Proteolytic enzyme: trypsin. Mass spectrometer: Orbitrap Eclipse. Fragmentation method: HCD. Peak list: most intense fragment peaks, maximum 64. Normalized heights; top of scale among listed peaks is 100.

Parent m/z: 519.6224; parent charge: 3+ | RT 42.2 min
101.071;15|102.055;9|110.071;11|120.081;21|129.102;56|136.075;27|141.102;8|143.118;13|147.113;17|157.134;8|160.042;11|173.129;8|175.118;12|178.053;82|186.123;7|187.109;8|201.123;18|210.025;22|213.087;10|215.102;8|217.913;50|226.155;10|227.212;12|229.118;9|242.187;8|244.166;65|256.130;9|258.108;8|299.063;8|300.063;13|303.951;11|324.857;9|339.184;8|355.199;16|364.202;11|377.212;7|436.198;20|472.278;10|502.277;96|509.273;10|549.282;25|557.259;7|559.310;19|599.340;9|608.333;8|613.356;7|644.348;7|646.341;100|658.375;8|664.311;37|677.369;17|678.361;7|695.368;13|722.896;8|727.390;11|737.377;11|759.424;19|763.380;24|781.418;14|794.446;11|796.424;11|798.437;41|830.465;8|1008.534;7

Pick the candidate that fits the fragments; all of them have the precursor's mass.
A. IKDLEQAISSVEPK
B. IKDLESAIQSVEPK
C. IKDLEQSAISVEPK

Candidate A: IKDLEQAISSVEPK. b and y ions that find a matching peak: 12 for A, 7 for B and 10 for C.

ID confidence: firm
Ions assigned: Q immonium (101.071) | E immonium (102.055) | y1-H2O (129.102) | y1 (147.113) | y3++ (187.109) | y2-H2O (226.155) | b2 (242.187) | y2 (244.166) | y3-H2O (355.199) | b6++ (364.202) | y4 (472.278) | y5 (559.310) | b5 (599.340) | y6 (646.341) | y7 (759.424) | b7-NH3 (781.418) | b7 (798.437) | y8 (830.465)
Another precursor seems to contribute: VPTPNVSVVDLTC(+57.02)R [z=3] - y1 (175.118) | y3 (436.198) | b5 (509.273) | y4 (549.282) | y5 (664.311) | b7 (695.368) | y6 (763.380) | b8 (794.446) | b10 (1008.534)